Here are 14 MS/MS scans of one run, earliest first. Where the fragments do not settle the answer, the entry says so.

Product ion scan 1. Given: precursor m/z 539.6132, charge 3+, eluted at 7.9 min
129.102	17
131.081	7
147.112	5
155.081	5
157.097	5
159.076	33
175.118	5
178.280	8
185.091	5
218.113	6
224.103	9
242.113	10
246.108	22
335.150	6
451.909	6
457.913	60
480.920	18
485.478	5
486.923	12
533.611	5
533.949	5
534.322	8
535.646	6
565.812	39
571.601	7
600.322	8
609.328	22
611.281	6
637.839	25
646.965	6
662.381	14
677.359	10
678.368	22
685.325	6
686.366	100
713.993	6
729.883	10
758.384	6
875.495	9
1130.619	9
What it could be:
- TGSPGSPSAGGVQSTAKK - 0.99
Precursor error: +0.7 ppm | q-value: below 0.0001
Assignments:
129.102	17	y1-H2O
131.081	7	a2
147.112	5	y1
155.081	5	internal-PG
157.097	5	internal-GV
159.076	33	b2
175.118	5	?
178.280	8	?
185.091	5	internal-SP
218.113	6	a3
224.103	9	internal-GSP-H2O
242.113	10	internal-GSP
246.108	22	b3
335.150	6	?
451.909	6	?
457.913	60	y15+++
480.920	18	?
485.478	5	?
486.923	12	y16+++
533.611	5	p-H2O+++
533.949	5	p-H2O+++ M+1
534.322	8	y5
535.646	6	?
565.812	39	y12++
571.601	7	?
600.322	8	y13-H2O++
609.328	22	y13++
611.281	6	?
637.839	25	y14++
646.965	6	?
662.381	14	y6
677.359	10	y15-H2O++
678.368	22	?
685.325	6	?
686.366	100	y15++
713.993	6	?
729.883	10	y16++
758.384	6	y17++
875.495	9	y9
1130.619	9	y12

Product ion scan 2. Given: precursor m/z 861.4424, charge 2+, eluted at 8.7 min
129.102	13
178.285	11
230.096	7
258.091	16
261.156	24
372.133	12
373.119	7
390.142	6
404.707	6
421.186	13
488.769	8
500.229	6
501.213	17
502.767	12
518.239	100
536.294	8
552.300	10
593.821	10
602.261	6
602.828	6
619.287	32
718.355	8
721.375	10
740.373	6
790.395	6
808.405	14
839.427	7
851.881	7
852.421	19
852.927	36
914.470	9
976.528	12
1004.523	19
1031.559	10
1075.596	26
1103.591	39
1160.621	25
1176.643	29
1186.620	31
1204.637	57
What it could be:
- RELHGQSPVVTPC[Carbamidomethyl]NK - 0.99
Precursor error: +1.4 ppm | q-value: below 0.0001
Assignments:
129.102	13	y1-H2O
178.285	11	?
230.096	7	internal-PC[Carbamidomethyl]-CO
258.091	16	internal-PC[Carbamidomethyl]
261.156	24	y2
372.133	12	internal-PC[Carbamidomethyl]N
373.119	7	?
390.142	6	?
404.707	6	b7++
421.186	13	y3
488.769	8	?
500.229	6	y4-H2O
501.213	17	y4-NH3
502.767	12	b9++
518.239	100	y4
536.294	8	b4
552.300	10	b10++
593.821	10	b11-H2O++
602.261	6	y5-NH3
602.828	6	b11++
619.287	32	y5
718.355	8	y6
721.375	10	b6
740.373	6	?
790.395	6	b7-H2O
808.405	14	b7
839.427	7	?
851.881	7	?
852.421	19	?
852.927	36	p-NH3++
914.470	9	y8
976.528	12	a9
1004.523	19	b9
1031.559	10	?
1075.596	26	a10
1103.591	39	b10
1160.621	25	?
1176.643	29	a11
1186.620	31	?
1204.637	57	b11

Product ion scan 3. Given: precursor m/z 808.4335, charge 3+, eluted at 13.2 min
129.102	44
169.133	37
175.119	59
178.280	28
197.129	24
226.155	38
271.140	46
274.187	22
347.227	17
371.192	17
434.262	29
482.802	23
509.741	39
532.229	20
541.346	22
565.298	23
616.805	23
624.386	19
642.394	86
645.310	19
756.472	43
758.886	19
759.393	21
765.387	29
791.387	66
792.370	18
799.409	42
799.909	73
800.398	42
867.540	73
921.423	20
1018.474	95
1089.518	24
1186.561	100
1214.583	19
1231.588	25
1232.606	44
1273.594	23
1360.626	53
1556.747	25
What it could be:
- RASILTPKPVSSPAPSSNGQLC[Carbamidomethyl]R - 0.99
Precursor error: +1.5 ppm | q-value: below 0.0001
Assignments:
129.102	44	?
169.133	37	internal-PV-CO
175.119	59	y1
178.280	28	?
197.129	24	internal-PV
226.155	38	internal-PK
271.140	46	?
274.187	22	?
347.227	17	?
371.192	17	internal-PVSS
434.262	29	?
482.802	23	b9++
509.741	39	y9++
532.229	20	?
541.346	22	b5
565.298	23	?
616.805	23	?
624.386	19	b6-H2O
642.394	86	b6
645.310	19	?
756.472	43	?
758.886	19	?
759.393	21	?
765.387	29	?
791.387	66	?
792.370	18	?
799.409	42	?
799.909	73	?
800.398	42	?
867.540	73	b8
921.423	20	y8
1018.474	95	y9
1089.518	24	y10
1186.561	100	y11
1214.583	19	?
1231.588	25	?
1232.606	44	?
1273.594	23	y12
1360.626	53	y13
1556.747	25	y15

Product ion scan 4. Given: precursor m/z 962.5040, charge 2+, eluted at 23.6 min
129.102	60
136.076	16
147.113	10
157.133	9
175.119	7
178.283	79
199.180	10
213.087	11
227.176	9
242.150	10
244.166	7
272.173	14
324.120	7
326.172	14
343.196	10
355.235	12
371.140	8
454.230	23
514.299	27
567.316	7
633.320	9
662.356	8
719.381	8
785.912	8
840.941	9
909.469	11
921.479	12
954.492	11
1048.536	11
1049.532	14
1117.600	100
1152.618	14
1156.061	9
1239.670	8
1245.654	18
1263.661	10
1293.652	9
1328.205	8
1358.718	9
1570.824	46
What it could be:
- YKDGVVTIGC[Carbamidomethyl]IGFPNVGK - 0.90
Precursor error: +0.5 ppm | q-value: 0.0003
Assignments:
129.102	60	y1-H2O
136.076	16	imm Y
147.113	10	y1
157.133	9	?
175.119	7	?
178.283	79	?
199.180	10	?
213.087	11	?
227.176	9	?
242.150	10	?
244.166	7	?
272.173	14	?
324.120	7	?
326.172	14	?
343.196	10	?
355.235	12	?
371.140	8	?
454.230	23	?
514.299	27	y5
567.316	7	?
633.320	9	?
662.356	8	b6
719.381	8	?
785.912	8	?
840.941	9	?
909.469	11	?
921.479	12	?
954.492	11	?
1048.536	11	y10
1049.532	14	y10 M+1
1117.600	100	?
1152.618	14	?
1156.061	9	?
1239.670	8	?
1245.654	18	b12-H2O
1263.661	10	b12
1293.652	9	?
1328.205	8	?
1358.718	9	?
1570.824	46	?

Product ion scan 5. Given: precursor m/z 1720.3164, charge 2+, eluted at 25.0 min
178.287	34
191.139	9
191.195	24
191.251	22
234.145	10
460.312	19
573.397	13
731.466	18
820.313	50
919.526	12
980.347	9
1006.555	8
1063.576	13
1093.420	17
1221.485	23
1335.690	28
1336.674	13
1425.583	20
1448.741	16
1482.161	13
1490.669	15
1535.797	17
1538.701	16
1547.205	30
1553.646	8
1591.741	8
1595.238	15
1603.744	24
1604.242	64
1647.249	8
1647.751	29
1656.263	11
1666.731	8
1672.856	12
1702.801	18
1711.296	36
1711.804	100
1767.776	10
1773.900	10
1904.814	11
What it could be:
- KEAESC[Carbamidomethyl]DC[Carbamidomethyl]LQGFQLTHSLGGGTGSGMGTLLISK - 0.99
Precursor error: -1.0 ppm | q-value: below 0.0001
Assignments:
178.287	34	?
191.139	9	?
191.195	24	?
191.251	22	?
234.145	10	y2
460.312	19	y4
573.397	13	y5
731.466	18	y7
820.313	50	b7
919.526	12	y9
980.347	9	b8
1006.555	8	y10
1063.576	13	y11
1093.420	17	b9
1221.485	23	b10
1335.690	28	y15
1336.674	13	?
1425.583	20	b12
1448.741	16	?
1482.161	13	b29-NH3++
1490.669	15	b29++
1535.797	17	y17
1538.701	16	b30-NH3++
1547.205	30	b30++
1553.646	8	b13
1591.741	8	y31++
1595.238	15	b31-NH3++
1603.744	24	b31++
1604.242	64	b31++ M+1
1647.249	8	b32++
1647.751	29	y32-NH3++
1656.263	11	y32++
1666.731	8	b14
1672.856	12	y18
1702.801	18	?
1711.296	36	p-H2O++
1711.804	100	p-NH3++
1767.776	10	b15
1773.900	10	y19
1904.814	11	b16

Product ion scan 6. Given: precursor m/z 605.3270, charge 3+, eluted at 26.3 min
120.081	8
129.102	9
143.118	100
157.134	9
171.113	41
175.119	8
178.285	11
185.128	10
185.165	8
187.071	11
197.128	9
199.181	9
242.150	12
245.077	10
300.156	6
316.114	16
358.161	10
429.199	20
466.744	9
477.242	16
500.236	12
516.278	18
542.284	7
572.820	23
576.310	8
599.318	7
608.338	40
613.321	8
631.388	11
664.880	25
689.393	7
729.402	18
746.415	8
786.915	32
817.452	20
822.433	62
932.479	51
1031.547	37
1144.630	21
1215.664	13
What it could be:
- GLADELALVDADTNKLR - 0.99
Precursor error: +0.6 ppm | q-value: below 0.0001
Assignments:
120.081	8	?
129.102	9	?
143.118	100	a2
157.134	9	internal-LA-CO
171.113	41	b2
175.119	8	y1
178.285	11	?
185.128	10	internal-LA
185.165	8	?
187.071	11	internal-AD
197.128	9	?
199.181	9	?
242.150	12	b3
245.077	10	internal-DE
300.156	6	internal-LAD
316.114	16	internal-ADE
358.161	10	internal-DEL
429.199	20	internal-LADE
466.744	9	y8++
477.242	16	?
500.236	12	?
516.278	18	y9++
542.284	7	?
572.820	23	y10++
576.310	8	?
599.318	7	p-H2O+++
608.338	40	y11++
613.321	8	?
631.388	11	y5
664.880	25	y12++
689.393	7	?
729.402	18	y13++
746.415	8	y6
786.915	32	y14++
817.452	20	y7
822.433	62	y15++
932.479	51	y8
1031.547	37	y9
1144.630	21	y10
1215.664	13	y11

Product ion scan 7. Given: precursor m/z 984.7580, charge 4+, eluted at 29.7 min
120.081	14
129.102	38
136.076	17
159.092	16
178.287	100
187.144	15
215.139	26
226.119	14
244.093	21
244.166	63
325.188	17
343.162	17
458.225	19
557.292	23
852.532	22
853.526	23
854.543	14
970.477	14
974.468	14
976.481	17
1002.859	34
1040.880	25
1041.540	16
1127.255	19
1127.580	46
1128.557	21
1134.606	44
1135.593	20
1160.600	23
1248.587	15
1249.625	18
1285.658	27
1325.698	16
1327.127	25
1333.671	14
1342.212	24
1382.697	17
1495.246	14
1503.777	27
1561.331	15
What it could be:
- LTDQVMQNPQVLAALQERLDNVSHTPSSYIETLPK - 0.60
Assignments:
120.081	14	?
129.102	38	y1-H2O
136.076	17	imm Y
159.092	16	?
178.287	100	?
187.144	15	a2
215.139	26	b2
226.119	14	?
244.093	21	?
244.166	63	y2
325.188	17	internal-PQV
343.162	17	internal-DQV
458.225	19	b4
557.292	23	b5
852.532	22	?
853.526	23	?
854.543	14	?
970.477	14	?
974.468	14	?
976.481	17	?
1002.859	34	y27+++
1040.880	25	y28+++
1041.540	16	?
1127.255	19	y30+++
1127.580	46	y30+++ M+1
1128.557	21	?
1134.606	44	y10
1135.593	20	?
1160.600	23	?
1248.587	15	?
1249.625	18	?
1285.658	27	?
1325.698	16	?
1327.127	25	?
1333.671	14	?
1342.212	24	?
1382.697	17	?
1495.246	14	?
1503.777	27	y27++
1561.331	15	?

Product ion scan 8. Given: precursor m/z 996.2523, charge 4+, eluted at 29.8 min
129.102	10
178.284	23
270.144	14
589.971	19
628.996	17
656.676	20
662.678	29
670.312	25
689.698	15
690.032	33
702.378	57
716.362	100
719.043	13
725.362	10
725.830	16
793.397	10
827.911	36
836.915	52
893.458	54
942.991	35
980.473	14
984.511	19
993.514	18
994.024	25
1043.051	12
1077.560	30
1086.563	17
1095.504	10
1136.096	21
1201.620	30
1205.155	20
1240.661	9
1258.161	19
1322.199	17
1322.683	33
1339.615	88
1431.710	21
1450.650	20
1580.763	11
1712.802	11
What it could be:
- RYC[Carbamidomethyl]VRPNSGIIDPGSIVTVSVMLQPFDYDPNEKSK - 0.90
Precursor error: +0.9 ppm | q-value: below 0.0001
Assignments:
129.102	10	y1-H2O
178.284	23	?
270.144	14	?
589.971	19	?
628.996	17	b17+++
656.676	20	?
662.678	29	b18+++
670.312	25	y11++
689.698	15	?
690.032	33	?
702.378	57	y6
716.362	100	b12++
719.043	13	?
725.362	10	?
725.830	16	y12-NH3++
793.397	10	b14++
827.911	36	b15-H2O++
836.915	52	b15++
893.458	54	b16++
942.991	35	b17++
980.473	14	y8
984.511	19	b18-H2O++
993.514	18	b18++
994.024	25	b18++ M+1
1043.051	12	b19++
1077.560	30	b20-H2O++
1086.563	17	b20++
1095.504	10	y9
1136.096	21	b21++
1201.620	30	b22++
1205.155	20	?
1240.661	9	?
1258.161	19	b23++
1322.199	17	b24++
1322.683	33	?
1339.615	88	y11
1431.710	21	b12
1450.650	20	y12-NH3
1580.763	11	y13
1712.802	11	?

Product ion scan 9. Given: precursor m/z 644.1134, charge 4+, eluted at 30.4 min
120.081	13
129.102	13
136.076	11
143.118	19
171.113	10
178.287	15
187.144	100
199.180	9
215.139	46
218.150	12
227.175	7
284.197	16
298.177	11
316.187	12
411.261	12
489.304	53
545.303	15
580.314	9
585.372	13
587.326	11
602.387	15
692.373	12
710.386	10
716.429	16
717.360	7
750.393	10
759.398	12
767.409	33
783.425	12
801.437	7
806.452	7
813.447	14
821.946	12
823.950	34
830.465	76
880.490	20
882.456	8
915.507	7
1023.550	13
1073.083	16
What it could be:
- TLTIVDTGIGMTKADLINNLGTIAK - 0.50
- TLTLVDTGIGMTKADLINNLGTIAK - 0.50
Assignments for the leading candidate:
120.081	13	?
129.102	13	y1-H2O
136.076	11	?
143.118	19	internal-GI-CO
171.113	10	internal-GI
178.287	15	?
187.144	100	a2
199.180	9	internal-LI-CO
215.139	46	b2
218.150	12	y2
227.175	7	internal-LI
284.197	16	?
298.177	11	b3-H2O
316.187	12	b3
411.261	12	b4-H2O
489.304	53	y5
545.303	15	?
580.314	9	?
585.372	13	?
587.326	11	?
602.387	15	y6
692.373	12	?
710.386	10	?
716.429	16	y7
717.360	7	?
750.393	10	b15-H2O++
759.398	12	b15++
767.409	33	?
783.425	12	b8-H2O
801.437	7	b8
806.452	7	?
813.447	14	y8-NH3
821.946	12	y16-NH3++
823.950	34	?
830.465	76	y8
880.490	20	?
882.456	8	?
915.507	7	y18++
1023.550	13	y20++
1073.083	16	y21++

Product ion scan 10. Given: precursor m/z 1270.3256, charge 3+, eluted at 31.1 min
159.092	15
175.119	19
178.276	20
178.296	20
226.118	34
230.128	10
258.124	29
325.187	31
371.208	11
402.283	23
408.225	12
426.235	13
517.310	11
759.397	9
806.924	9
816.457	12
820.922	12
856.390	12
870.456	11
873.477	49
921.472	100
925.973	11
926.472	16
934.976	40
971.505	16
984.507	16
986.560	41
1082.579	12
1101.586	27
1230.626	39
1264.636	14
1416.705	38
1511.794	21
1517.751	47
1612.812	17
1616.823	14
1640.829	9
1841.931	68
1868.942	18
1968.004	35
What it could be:
- WALSQSNPSALRETVVEVPQVTWEDIGGLEDVKR - 0.99
Precursor error: +3.1 ppm | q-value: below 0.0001
Assignments:
159.092	15	imm W
175.119	19	y1
178.276	20	?
178.296	20	?
226.118	34	internal-PQ
230.128	10	a2
258.124	29	b2
325.187	31	internal-VPQ
371.208	11	b3
402.283	23	y3
408.225	12	?
426.235	13	internal-PQVT
517.310	11	y4
759.397	9	?
806.924	9	?
816.457	12	y7
820.922	12	b15++
856.390	12	?
870.456	11	b16++
873.477	49	y8
921.472	100	y16++
925.973	11	b17-H2O++
926.472	16	b17-NH3++
934.976	40	b17++
971.505	16	?
984.507	16	b18++
986.560	41	y9
1082.579	12	?
1101.586	27	y10
1230.626	39	y11
1264.636	14	p-NH3+++
1416.705	38	y12
1511.794	21	y27++
1517.751	47	y13
1612.812	17	?
1616.823	14	y14
1640.829	9	b15
1841.931	68	y16
1868.942	18	b17
1968.004	35	b18

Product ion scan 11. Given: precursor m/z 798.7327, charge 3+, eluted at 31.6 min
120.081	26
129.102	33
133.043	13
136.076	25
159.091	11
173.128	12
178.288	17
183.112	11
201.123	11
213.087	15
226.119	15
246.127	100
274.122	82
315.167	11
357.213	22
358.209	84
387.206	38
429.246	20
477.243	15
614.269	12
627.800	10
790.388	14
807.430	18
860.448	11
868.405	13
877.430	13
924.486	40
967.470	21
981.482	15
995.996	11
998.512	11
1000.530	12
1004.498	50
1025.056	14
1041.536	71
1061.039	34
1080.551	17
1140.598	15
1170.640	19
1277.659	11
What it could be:
- C[Carbamidomethyl]LLC[Carbamidomethyl]GALSELHVPSEWLAPGGK - 0.90
Precursor error: -4.5 ppm | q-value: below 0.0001
Assignments:
120.081	26	?
129.102	33	y1-H2O
133.043	13	a1
136.076	25	?
159.091	11	imm W
173.128	12	internal-LS-CO
178.288	17	?
183.112	11	internal-LS-H2O
201.123	11	internal-LS
213.087	15	?
226.119	15	internal-APG
246.127	100	a2
274.122	82	b2
315.167	11	?
357.213	22	?
358.209	84	y4
387.206	38	b3
429.246	20	y5
477.243	15	?
614.269	12	?
627.800	10	b11++
790.388	14	?
807.430	18	?
860.448	11	y16++
868.405	13	?
877.430	13	?
924.486	40	y18++
967.470	21	?
981.482	15	?
995.996	11	y19-NH3++
998.512	11	?
1000.530	12	?
1004.498	50	y19++
1025.056	14	?
1041.536	71	y10
1061.039	34	y20++
1080.551	17	?
1140.598	15	y11
1170.640	19	?
1277.659	11	y12

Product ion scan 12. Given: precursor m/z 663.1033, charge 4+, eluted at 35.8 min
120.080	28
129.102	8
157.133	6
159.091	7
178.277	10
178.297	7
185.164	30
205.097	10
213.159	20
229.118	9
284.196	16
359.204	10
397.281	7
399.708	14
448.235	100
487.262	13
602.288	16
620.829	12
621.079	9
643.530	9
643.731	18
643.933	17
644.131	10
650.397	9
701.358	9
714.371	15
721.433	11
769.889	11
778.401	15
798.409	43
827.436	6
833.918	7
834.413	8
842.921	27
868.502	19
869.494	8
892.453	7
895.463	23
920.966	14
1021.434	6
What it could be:
- LVALLDTLDRWIDETPPVDQPSR - 0.90
Precursor error: +1.2 ppm | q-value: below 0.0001
Assignments:
120.080	28	?
129.102	8	?
157.133	6	?
159.091	7	imm W
178.277	10	?
178.297	7	?
185.164	30	a2
205.097	10	?
213.159	20	b2
229.118	9	internal-LD
284.196	16	b3
359.204	10	y3
397.281	7	b4
399.708	14	y7++
448.235	100	y8++
487.262	13	y4
602.288	16	y5
620.829	12	?
621.079	9	?
643.530	9	?
643.731	18	?
643.933	17	?
644.131	10	?
650.397	9	?
701.358	9	y6
714.371	15	?
721.433	11	?
769.889	11	?
778.401	15	?
798.409	43	y7
827.436	6	?
833.918	7	?
834.413	8	?
842.921	27	?
868.502	19	?
869.494	8	?
892.453	7	?
895.463	23	y8
920.966	14	?
1021.434	6	?
Probably mixed in: FGVEQDVDMVFASFIRK, 3+, precursor 663.34. Ions: 205.097 = b2, 650.397 = y5, 721.433 = y6, 868.502 = y7, 1021.434 = b9

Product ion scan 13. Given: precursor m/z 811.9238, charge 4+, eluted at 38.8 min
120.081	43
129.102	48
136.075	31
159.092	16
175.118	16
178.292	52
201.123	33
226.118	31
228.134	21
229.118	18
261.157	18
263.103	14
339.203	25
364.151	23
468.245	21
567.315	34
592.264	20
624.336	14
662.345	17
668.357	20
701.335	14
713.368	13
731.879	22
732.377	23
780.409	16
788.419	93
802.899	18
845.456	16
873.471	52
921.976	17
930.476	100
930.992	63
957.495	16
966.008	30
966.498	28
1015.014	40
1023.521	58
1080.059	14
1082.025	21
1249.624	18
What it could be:
- GVPQIEVTFDIDANGILNVTAADKSTGKENK - 0.90
Precursor error: +1.2 ppm | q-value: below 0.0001
Assignments:
120.081	43	imm F
129.102	48	a2
136.075	31	?
159.092	16	?
175.118	16	?
178.292	52	?
201.123	33	internal-VT
226.118	31	internal-PQ
228.134	21	internal-LN
229.118	18	internal-EV
261.157	18	y2
263.103	14	internal-FD
339.203	25	internal-PQI
364.151	23	internal-TFD
468.245	21	internal-PQIE
567.315	34	internal-PQIEV
592.264	20	?
624.336	14	b6
662.345	17	?
668.357	20	internal-PQIEVT
701.335	14	?
713.368	13	?
731.879	22	y14++
732.377	23	y14++ M+1
780.409	16	?
788.419	93	y15++
802.899	18	?
845.456	16	?
873.471	52	y17++
921.976	17	y18-NH3++
930.476	100	?
930.992	63	?
957.495	16	y19-NH3++
966.008	30	y19++
966.498	28	?
1015.014	40	y20-NH3++
1023.521	58	y20++
1080.059	14	y21++
1082.025	21	?
1249.624	18	y12

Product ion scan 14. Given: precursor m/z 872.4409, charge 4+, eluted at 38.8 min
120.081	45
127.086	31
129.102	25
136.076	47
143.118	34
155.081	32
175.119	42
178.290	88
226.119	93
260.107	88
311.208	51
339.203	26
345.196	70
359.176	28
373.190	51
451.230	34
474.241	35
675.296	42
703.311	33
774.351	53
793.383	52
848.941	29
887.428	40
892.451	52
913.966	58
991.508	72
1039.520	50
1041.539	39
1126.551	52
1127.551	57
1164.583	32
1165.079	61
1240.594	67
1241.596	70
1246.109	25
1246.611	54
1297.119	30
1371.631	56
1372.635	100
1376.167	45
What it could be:
- GPAIGIDLGTTYSC[Carbamidomethyl]VGVFQHGKVEIIANDQGNR - 0.90
Precursor error: -0.5 ppm | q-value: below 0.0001
Assignments:
120.081	45	imm F
127.086	31	a2
129.102	25	?
136.076	47	imm Y
143.118	34	?
155.081	32	b2
175.119	42	y1
178.290	88	?
226.119	93	b3
260.107	88	?
311.208	51	a4
339.203	26	b4
345.196	70	?
359.176	28	?
373.190	51	?
451.230	34	?
474.241	35	y4
675.296	42	?
703.311	33	y6
774.351	53	y7
793.383	52	?
848.941	29	?
887.428	40	y8
892.451	52	?
913.966	58	?
991.508	72	y18++
1039.520	50	?
1041.539	39	?
1126.551	52	?
1127.551	57	?
1164.583	32	y21++
1165.079	61	y21++ M+1
1240.594	67	?
1241.596	70	?
1246.109	25	y22++
1246.611	54	y22++ M+1
1297.119	30	?
1371.631	56	?
1372.635	100	?
1376.167	45	?

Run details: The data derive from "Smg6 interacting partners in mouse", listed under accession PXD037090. The sample comes from Mus musculus. The sample: material: chromatoid body from testis; genotype: Smg6 germ-cell conditional knockout (Ngn3-Cre); extract: DDX4 immunoprecipitation (chromatoid body isolation). Digestion of the proteins employed trypsin. Which instrument and fragmentation? LTQ Orbitrap Elite and HCD.